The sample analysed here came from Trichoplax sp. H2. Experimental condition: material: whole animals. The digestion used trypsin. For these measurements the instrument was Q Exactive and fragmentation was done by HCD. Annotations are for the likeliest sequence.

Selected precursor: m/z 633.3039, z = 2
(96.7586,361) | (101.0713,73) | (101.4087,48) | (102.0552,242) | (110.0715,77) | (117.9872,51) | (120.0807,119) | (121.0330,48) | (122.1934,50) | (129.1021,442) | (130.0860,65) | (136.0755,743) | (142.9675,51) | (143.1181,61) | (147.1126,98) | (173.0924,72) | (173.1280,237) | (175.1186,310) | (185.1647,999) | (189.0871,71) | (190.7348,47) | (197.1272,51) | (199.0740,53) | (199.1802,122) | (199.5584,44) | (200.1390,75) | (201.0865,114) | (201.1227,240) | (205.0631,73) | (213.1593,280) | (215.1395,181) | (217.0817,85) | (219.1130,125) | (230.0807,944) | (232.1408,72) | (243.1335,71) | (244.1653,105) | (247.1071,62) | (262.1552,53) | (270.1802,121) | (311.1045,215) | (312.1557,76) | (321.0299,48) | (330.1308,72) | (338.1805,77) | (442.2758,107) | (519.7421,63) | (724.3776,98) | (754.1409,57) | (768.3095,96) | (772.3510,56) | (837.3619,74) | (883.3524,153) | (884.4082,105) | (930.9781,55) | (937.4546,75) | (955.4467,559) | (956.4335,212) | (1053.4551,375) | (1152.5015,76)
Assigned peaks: {"185.1647": "a_2", "136.0755": "imm. Y", "1053.4551": "y_9", "175.1186": "y_1", "213.1593": "b_2", "102.0552": "imm. E", "883.3524": "y_7", "270.1802": "b_3", "768.3095": "y_6"}
Best candidate: VIGLDEADYDR [0.99]
Precursor error: -0.2 ppm
Intensity explained: 34%
Bond coverage: 5 of 10
Stretches of unproven order: V1-I2, E6-D10